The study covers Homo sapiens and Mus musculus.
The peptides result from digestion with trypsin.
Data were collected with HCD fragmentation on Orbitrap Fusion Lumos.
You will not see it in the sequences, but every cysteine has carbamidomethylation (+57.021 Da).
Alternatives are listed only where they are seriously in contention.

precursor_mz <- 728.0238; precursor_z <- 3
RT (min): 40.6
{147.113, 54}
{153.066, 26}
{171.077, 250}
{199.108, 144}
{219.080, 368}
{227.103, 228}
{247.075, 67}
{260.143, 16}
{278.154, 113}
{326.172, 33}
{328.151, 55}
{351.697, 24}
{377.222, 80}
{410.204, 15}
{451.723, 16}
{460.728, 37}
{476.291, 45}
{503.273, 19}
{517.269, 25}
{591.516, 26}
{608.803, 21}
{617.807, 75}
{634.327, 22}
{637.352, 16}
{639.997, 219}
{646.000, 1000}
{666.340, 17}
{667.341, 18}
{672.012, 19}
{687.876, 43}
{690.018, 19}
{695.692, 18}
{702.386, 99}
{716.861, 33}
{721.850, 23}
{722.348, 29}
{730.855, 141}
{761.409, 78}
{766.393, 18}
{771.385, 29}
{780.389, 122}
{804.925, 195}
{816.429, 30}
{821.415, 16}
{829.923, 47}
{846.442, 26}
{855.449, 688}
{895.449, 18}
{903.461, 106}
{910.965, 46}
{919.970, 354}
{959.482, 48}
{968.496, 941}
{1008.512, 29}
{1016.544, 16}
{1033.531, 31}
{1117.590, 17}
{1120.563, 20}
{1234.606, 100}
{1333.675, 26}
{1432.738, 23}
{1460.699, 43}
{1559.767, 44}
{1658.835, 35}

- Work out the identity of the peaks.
  147.113 is y1 +K, 278.154 is y2 +M, 377.222 is y3 +V, 476.291 is y4 +V, 702.386 is y6 +PE, 351.697 is y6++, 816.429 is y7 +N, 903.461 is y8 +S, 1016.544 is y9 +I, 1117.590 is y10 +T, 637.352 is y11++ +R, 687.876 is y12++ +T, 761.409 is y13++ +F, 804.925 is y14++ +S, 855.449 is y15++ +T, 919.970 is y16++ +E, 968.496 is y17++ +P, 646.000 is y17+++, 247.075 is b2 +DM, 260.143 is y2-H2O, 846.442 is y15-H2O++, 910.965 is y16-H2O++, 219.080 is a2, 722.348 is prec-NH3+++, 199.108 is int PE-CO, 227.103 is int PE, 326.172 is int PEV, 328.151 is int PET

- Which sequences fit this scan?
  DMPETSFTRTISNPEVVMK (99%)